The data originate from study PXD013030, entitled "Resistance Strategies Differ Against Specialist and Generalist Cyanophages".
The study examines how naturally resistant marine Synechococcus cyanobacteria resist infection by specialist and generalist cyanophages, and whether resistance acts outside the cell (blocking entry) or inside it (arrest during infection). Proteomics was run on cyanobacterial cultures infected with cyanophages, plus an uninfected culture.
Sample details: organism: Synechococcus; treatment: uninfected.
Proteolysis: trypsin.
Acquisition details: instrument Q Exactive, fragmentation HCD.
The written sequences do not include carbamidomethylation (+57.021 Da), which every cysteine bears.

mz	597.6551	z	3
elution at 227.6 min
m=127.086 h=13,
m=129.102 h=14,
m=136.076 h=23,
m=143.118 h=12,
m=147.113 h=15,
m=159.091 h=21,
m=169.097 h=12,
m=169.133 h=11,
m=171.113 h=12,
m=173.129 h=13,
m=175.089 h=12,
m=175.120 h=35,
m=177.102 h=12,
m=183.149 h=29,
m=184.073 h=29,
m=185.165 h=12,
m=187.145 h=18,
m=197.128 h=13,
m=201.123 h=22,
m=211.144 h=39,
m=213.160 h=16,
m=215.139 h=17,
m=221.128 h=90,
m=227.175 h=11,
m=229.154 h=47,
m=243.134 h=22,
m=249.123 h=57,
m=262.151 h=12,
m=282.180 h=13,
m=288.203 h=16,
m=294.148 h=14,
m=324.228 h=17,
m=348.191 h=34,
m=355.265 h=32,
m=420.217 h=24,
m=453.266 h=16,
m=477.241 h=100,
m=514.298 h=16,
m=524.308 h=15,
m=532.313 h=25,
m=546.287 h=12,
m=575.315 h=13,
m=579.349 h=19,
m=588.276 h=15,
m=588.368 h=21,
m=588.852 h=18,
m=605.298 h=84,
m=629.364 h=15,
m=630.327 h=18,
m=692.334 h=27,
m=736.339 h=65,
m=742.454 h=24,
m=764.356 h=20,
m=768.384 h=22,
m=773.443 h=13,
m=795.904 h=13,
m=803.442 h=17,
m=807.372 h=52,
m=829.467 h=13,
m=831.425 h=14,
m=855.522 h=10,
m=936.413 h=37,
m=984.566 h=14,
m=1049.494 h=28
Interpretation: TFVLAPLLEAMQGSASR
ID confidence: 0.99
PTMs: none; Molecular formula: C79H131N21O24S; Error: +2.1 ppm
What each peak is:
477.241	y5
221.128	a2
605.298	y6
736.339	y7
249.123	b2
807.372	y8
211.144	internal PL
936.413	y9
175.120	y1
348.191	b3
183.149	internal PL-28
1049.494	y10
532.313	b5
742.454	b7
420.217	y4
243.134	internal LE
630.327	y12^2
215.139	internal LE-28
324.228	internal PLL
453.266	internal PLLE
213.160	internal VL
514.298	b5-18
524.308	internal PLLEA
629.364	b6
588.276	y6-17
984.566	b9
294.148	y6-18^2
282.180	internal LAP
169.097	internal AP
185.165	internal VL-28
262.151	y2
227.175	internal LL
855.522	b8